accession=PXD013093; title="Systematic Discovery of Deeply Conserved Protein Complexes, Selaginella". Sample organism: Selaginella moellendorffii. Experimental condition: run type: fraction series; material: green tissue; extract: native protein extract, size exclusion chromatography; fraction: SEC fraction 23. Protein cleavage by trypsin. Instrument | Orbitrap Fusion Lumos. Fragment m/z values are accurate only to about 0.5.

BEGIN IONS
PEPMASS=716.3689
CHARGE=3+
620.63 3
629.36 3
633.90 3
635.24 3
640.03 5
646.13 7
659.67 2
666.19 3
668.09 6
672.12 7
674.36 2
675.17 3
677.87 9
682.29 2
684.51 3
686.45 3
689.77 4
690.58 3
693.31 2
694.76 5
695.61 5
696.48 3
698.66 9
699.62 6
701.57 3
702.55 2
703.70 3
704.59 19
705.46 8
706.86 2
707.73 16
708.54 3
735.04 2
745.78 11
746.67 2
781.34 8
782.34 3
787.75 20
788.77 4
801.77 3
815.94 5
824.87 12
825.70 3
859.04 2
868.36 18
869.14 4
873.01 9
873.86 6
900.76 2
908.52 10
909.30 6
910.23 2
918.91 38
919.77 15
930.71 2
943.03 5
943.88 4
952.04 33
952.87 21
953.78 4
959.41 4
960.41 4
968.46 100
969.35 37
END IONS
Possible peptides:
1) VIVTSSAAAVM(+15.99)FDPNRPAER (90%)
Elemental formula: C92H151N27O30S; Monoisotopic mass: 2146.0841 Da; Precursor error: +0.4 ppm; Share of listed intensity explained: 34%; Cleavages seen: 6 of 19; Stretches of unproven order: V1-I2, A8-R20
Fragment annotation:
968.46,y18++
918.91,y17++
868.36,y16++
824.87,y15++
745.78,y13++
781.34,y14++